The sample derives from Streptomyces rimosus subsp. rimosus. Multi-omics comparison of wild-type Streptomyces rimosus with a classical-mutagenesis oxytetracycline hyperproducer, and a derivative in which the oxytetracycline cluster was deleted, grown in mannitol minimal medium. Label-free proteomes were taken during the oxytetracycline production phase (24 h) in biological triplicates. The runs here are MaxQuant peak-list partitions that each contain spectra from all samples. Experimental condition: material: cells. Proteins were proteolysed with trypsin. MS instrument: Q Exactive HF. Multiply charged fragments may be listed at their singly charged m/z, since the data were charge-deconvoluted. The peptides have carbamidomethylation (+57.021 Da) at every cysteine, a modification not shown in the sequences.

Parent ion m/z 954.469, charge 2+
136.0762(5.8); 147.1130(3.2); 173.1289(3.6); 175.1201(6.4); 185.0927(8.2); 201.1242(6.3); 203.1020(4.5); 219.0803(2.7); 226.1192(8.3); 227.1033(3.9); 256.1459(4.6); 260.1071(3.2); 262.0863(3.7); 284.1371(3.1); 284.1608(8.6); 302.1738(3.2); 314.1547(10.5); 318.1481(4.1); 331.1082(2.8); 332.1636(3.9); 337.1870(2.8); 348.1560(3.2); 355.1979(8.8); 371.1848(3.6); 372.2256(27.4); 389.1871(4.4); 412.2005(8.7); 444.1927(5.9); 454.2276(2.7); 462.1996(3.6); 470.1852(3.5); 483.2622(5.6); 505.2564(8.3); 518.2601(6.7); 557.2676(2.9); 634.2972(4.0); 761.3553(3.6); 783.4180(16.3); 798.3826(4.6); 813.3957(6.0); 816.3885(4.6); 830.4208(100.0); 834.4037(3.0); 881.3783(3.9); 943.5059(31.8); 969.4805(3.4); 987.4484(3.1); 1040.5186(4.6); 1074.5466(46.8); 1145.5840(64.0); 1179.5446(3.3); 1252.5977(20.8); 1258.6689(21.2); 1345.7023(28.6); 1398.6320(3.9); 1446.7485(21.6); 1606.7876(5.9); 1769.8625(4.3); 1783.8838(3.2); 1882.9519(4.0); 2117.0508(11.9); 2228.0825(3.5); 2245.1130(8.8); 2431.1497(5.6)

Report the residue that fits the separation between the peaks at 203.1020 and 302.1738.
The gap comes to 99.0718. The residue that fits is valine (V), residue mass 99.0684.

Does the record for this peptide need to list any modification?
No, nothing to report.

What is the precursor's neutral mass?
From (m/z − 1.00728) × 2 we get 1906.923 Da.

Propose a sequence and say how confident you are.
TTVCTSLAMIPVECVAR (99%)

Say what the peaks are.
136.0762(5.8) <?>; 147.1130(3.2) <?>; 173.1289(3.6) <internal TV-CO>; 175.1201(6.4) <y1>; 185.0927(8.2) <b2-H2O>; 201.1242(6.3) <internal TV>; 203.1020(4.5) <b2>; 219.0803(2.7) <?>; 226.1192(8.3) <?>; 227.1033(3.9) <?>; 256.1459(4.6) <?>; 260.1071(3.2) <internal VC>; 262.0863(3.7) <internal CT>; 284.1371(3.1) <?>; 284.1608(8.6) <b3-H2O>; 302.1738(3.2) <b3>; 314.1547(10.5) <?>; 318.1481(4.1) <?>; 331.1082(2.8) <?>; 332.1636(3.9) <?>; 337.1870(2.8) <?>; 348.1560(3.2) <?>; 355.1979(8.8) <?>; 371.1848(3.6) <?>; 372.2256(27.4) <?>; 389.1871(4.4) <?>; 412.2005(8.7) <?>; 444.1927(5.9) <b4-H2O>; 454.2276(2.7) <?>; 462.1996(3.6) <b4>; 470.1852(3.5) <?>; 483.2622(5.6) <?>; 505.2564(8.3) <y4>; 518.2601(6.7) <?>; 557.2676(2.9) <?>; 634.2972(4.0) <y5>; 761.3553(3.6) <?>; 783.4180(16.3) <?>; 798.3826(4.6) <?>; 813.3957(6.0) <y7-NH3>; 816.3885(4.6) <b8-H2O>; 830.4208(100.0) <y7>; 834.4037(3.0) <b8>; 881.3783(3.9) <?>; 943.5059(31.8) <y8>; 969.4805(3.4) <?>; 987.4484(3.1) <?>; 1040.5186(4.6) <?>; 1074.5466(46.8) <y9>; 1145.5840(64.0) <y10>; 1179.5446(3.3) <?>; 1252.5977(20.8) <?>; 1258.6689(21.2) <y11>; 1345.7023(28.6) <y12>; 1398.6320(3.9) <?>; 1446.7485(21.6) <y13>; 1606.7876(5.9) <y14>; 1769.8625(4.3) <?>; 1783.8838(3.2) <?>; 1882.9519(4.0) <?>; 2117.0508(11.9) <?>; 2228.0825(3.5) <?>; 2245.1130(8.8) <?>; 2431.1497(5.6) <?>

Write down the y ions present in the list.
y1, y4, y5, y7, y8, y9, y10, y11, y12, y13 and y14.